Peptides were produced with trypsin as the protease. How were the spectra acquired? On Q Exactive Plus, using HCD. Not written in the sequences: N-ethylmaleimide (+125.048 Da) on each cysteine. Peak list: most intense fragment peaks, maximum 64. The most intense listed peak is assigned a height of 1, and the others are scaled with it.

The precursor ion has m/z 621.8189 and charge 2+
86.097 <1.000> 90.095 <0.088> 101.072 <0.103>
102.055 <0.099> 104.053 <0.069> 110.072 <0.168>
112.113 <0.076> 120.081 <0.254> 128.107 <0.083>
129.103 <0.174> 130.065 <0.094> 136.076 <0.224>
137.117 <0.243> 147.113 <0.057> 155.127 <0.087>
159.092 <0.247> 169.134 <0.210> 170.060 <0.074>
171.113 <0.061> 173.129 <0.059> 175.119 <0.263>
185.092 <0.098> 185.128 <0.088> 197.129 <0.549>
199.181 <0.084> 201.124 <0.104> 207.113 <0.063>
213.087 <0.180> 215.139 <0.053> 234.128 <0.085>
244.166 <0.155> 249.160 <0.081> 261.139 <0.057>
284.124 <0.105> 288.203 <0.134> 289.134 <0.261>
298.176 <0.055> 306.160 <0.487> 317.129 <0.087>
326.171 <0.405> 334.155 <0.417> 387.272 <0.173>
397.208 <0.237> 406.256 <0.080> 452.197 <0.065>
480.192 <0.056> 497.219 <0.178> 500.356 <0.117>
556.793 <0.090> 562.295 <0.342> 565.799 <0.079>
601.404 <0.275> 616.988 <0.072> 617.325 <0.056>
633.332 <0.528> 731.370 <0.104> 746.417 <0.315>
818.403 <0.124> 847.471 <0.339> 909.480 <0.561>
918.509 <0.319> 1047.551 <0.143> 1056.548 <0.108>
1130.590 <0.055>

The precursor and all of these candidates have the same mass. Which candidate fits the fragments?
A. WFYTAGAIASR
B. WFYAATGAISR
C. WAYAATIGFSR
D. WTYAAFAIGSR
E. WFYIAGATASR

E = WFYIAGATASR. Totals of matched b and y ions: 6 for A, 6 for B, 2 for C, 2 for D and 8 for E.

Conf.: very high, 99%
Matched peaks: 175.119 y1+, 562.295 y6+, 633.332 y7+, 746.417 y8+, 909.480 y9+, 1056.548 y10+, 334.155 b2+, 497.219 b3+, 306.160 a2+, 185.128 int(IA), 86.097 imm L/I, 120.081 imm F, 136.076 imm Y, 159.092 imm W